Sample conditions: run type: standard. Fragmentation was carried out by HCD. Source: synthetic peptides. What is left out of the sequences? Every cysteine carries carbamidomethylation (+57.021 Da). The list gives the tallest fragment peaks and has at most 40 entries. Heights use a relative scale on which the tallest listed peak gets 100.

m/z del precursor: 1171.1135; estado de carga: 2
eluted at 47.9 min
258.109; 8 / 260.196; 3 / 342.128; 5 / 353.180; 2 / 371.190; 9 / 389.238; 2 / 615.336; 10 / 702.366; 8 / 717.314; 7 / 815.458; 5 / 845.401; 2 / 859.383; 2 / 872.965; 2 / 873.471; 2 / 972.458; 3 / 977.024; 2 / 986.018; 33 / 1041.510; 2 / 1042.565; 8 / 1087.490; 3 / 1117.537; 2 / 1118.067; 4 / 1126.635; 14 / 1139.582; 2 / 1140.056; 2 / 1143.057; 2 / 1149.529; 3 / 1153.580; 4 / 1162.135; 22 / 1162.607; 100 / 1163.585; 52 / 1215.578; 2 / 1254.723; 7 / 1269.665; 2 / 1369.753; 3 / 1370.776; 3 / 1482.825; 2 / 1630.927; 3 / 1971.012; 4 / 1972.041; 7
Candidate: QEIPEDFLDKPTLLSPEELK (high, 99%)
PTMs: none; Chemical formula: C106H169N23O36; Monoisotopic mass: 2340.2101 Da; Bond coverage: 12 of 19
Ion assignments: 260.196 (y2 +LK) | 389.238 (y3 +E) | 615.336 (y5 +PE) | 702.366 (y6 +S) | 815.458 (y7 +L) | 1126.635 (y10 +PTL) | 1254.723 (y11 +K) | 1369.753 (y12 +D) | 1482.825 (y13 +L) | 872.965 (y15^2+ +DF) | 1971.012 (y17 +PE) | 986.018 (y17^2+) | 1042.565 (y18^2+ +I) | 258.109 (b2 +QE) | 371.190 (b3 +I) | 859.383 (b7) | 972.458 (b8 +L) | 1087.490 (b9 +D) | 1215.578 (b10 +K) | 1041.510 (b18^2+) | 977.024 (y17-18^2+) | 353.180 (b3-18) | 1162.607 (prec-17^2+) | 342.128 (internal PED) | 873.471 (y15^2+ isotope)